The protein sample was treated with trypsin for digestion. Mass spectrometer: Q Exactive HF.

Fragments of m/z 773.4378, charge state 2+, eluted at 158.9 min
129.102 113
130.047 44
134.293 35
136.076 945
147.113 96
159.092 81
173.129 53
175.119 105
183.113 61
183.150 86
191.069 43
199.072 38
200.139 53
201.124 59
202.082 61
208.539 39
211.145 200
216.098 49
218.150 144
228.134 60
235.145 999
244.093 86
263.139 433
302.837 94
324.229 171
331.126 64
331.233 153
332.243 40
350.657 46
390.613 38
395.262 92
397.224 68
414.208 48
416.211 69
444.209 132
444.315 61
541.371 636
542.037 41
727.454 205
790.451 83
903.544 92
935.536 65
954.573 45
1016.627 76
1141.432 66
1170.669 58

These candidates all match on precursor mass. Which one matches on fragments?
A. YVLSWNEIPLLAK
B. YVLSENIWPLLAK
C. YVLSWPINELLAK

It's B: YVLSENIWPLLAK. Count the b and y ions that match: 7 for A, 9 for B and 6 for C.

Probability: 99%
Fragment assignments:
147.113: y1 +K
218.150: y2 +A
331.233: y3 +L
444.315: y4 +L
541.371: y5 +P
727.454: y6 +W
954.573: y8 +NI
1170.669: y10 +SE
263.139: b2 +YV
129.102: y1-18
200.139: y2-18
201.124: y2-17
235.145: a2
183.150: internal-PL-28
211.145: internal-PL
216.098: internal-EN-28
228.134: internal-NI
244.093: internal-EN
324.229: internal-PLL
331.126: internal-SEN
395.262: internal-PLLA
397.224: internal-IWP
444.209: internal-LSEN
136.076: immonium Y
159.092: immonium W